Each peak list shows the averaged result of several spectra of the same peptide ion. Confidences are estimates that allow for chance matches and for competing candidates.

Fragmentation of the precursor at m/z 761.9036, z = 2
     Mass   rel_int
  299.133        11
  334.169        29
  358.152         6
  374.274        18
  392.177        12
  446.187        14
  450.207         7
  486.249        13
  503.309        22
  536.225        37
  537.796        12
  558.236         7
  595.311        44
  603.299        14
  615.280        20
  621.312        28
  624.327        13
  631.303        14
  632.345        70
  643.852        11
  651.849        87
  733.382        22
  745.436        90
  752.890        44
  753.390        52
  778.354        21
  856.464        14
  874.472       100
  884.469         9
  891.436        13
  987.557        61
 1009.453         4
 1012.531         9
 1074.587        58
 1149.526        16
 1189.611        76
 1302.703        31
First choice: GYLDSLEIEQ[Deamidated]VKK (99%)
Modified residues: deamidation on Q10
Elemental formula: C68H111N15O24
Intensity explained: 87%
Bonds covered: 10 of 12
Protein: ATP synthase subunit alpha, chloroplastic (atpA, P05022)
Species: Zea mays
Residues whose order the peaks leave open: V11-K13
Peak annotations: b3 334.169 | internal EQ[Deamidated]V 358.152 | y3 374.274 | internal YLD 392.177 | internal EQ[Deamidated]VK 486.249 | y4 503.309 | b5 536.225 | y9++ 537.796 | y10++ 595.311 | b6-H2O 631.303 | y5 632.345 | y11++ 651.849 | y12++ 733.382 | y6 745.436 | p-H2O++ 752.890 | p-NH3++ 753.390 | b7 778.354 | y7-H2O 856.464 | y7 874.472 | b8 891.436 | y8 987.557 | y9 1074.587 | b10 1149.526 | y10 1189.611 | y11 1302.703

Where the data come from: The material is from Zea mays. The technique used to fragment the peptides was CID.